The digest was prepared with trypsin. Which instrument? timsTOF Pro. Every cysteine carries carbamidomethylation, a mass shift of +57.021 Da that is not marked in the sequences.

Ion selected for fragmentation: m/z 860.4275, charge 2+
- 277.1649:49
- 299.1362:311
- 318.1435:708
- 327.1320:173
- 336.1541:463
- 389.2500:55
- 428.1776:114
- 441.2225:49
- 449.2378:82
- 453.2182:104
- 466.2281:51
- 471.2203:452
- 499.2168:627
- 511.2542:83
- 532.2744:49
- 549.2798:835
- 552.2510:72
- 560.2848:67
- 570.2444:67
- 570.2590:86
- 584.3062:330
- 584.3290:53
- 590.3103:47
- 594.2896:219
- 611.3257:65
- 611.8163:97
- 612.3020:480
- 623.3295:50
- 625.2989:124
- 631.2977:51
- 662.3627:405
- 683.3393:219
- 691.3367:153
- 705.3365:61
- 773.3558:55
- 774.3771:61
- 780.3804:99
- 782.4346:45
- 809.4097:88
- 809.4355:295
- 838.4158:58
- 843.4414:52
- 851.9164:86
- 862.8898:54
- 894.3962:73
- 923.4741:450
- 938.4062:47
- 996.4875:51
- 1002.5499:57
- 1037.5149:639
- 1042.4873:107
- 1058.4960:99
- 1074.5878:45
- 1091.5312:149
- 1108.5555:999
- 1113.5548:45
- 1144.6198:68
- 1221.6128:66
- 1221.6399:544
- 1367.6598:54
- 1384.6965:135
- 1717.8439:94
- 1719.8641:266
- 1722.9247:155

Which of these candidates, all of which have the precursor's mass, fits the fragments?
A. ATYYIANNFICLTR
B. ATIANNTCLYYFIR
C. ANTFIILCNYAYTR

A (ATYYIANNFICLTR). b and y ions that find a matching peak: 16 for A, 2 for B and 0 for C.

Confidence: firm
Fragment annotation: 299.1362 [internal YY-CO] | 318.1435 [b(3)-H2O] | 327.1320 [internal YY] | 336.1541 [b(3)] | 389.2500 [y(3)] | 428.1776 [internal TYY] | 471.2203 [a(4)] | 499.2168 [b(4)] | 511.2542 [internal YYIA] | 549.2798 [y(4)] | 584.3062 [a(5)] | 594.2896 [b(5)-H2O] | 611.3257 [y(10)++] | 612.3020 [b(5)] | 662.3627 [y(5)] | 683.3393 [b(6)] | 774.3771 [y(12)++] | 809.4355 [y(6)] | 851.9164 [prec-NH3++] | 894.3962 [b(8)-NH3] | 923.4741 [y(7)] | 1037.5149 [y(8)] | 1058.4960 [b(9)] | 1091.5312 [y(9)-NH3] | 1108.5555 [y(9)] | 1221.6399 [y(10)] | 1384.6965 [y(11)]